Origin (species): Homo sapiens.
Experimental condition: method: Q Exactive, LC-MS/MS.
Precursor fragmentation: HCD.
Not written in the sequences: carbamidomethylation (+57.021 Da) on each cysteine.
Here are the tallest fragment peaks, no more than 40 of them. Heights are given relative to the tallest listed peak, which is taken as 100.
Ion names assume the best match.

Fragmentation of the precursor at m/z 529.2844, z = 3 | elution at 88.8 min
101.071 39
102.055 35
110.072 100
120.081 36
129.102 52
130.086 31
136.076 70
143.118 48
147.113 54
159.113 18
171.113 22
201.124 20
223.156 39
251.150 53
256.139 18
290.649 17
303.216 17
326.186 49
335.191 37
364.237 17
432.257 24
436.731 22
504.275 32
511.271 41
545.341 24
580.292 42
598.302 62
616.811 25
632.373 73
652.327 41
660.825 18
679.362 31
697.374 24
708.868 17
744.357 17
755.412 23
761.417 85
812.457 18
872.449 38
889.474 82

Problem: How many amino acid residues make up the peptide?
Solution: 13 residues.

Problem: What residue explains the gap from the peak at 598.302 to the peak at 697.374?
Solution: The gap is 99.072, which matches valine (V), residue mass 99.068.

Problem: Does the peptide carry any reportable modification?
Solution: Yes. To be listed: oxidation on M4.

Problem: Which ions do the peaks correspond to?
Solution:
y1 147.113
y2 303.216
y3 432.257
y4 545.341
y5 632.373
y6 761.417
y7 889.474
b2 251.150
b3 364.237
b4 511.271
b4++ 256.139
b5 598.302
b6 697.374
y1-H2O 129.102
y1-NH3 130.086
y7-NH3 872.449
y7-NH3++ 436.731
b5-H2O 580.292
b5-H2O++ 290.649
b6-H2O 679.362
a2 223.156
internal SL 201.124
Q immonium 101.071
E immonium 102.055
H immonium 110.072

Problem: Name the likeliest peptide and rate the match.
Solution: HLLM[+15.9949]SVQESLERK
Match confidence: 99%